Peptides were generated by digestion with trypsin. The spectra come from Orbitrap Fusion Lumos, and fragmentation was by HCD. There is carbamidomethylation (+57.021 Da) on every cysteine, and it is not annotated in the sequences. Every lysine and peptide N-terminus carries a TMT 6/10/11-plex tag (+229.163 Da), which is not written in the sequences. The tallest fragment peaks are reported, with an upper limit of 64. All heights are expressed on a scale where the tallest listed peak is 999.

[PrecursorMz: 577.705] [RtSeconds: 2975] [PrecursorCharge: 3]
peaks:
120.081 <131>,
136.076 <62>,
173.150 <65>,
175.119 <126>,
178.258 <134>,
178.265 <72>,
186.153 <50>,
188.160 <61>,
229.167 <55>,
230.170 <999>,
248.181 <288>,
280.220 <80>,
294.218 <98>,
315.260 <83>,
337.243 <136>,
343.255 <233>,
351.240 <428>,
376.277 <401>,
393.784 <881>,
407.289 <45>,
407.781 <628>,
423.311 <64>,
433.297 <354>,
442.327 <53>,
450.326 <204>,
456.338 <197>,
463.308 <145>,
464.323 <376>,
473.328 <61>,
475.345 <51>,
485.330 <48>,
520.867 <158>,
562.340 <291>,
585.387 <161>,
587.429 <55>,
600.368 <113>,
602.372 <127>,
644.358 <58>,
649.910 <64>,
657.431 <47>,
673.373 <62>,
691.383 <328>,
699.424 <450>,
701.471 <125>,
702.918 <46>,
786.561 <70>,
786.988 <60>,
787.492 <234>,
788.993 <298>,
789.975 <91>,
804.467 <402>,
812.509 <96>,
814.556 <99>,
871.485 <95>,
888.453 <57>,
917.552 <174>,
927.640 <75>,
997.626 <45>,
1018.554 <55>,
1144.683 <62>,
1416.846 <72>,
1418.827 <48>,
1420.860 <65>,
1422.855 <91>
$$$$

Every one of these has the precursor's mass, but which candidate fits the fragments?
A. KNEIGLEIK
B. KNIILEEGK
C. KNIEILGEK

Answer: B
Matching the b and y ions to the spectrum gives 6 for A, 18 for B and 11 for C.

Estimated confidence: 99%
Explained peaks: whole tag (230.170), b3++ (407.781), b2++ (351.240), y5 (804.467), y1 (376.277), b4++ (464.323), y2 (433.297), y4 (691.383), y3 (562.340), y6 (917.552), b6++ (585.387), b5++ (520.867), b2 (701.471), b3 (814.556), b1++ (294.218), b4 (927.640), a3 (786.561), b7++ (649.910), y4-H2O (673.373), y8 (1144.683), b1 (587.429)
Probably co-isolated: AQQSLNFIHSK (3+, m/z 577.67): y2 (463.308), y3 (600.368), b4 (644.358), b6 (871.485), b7 (1018.554)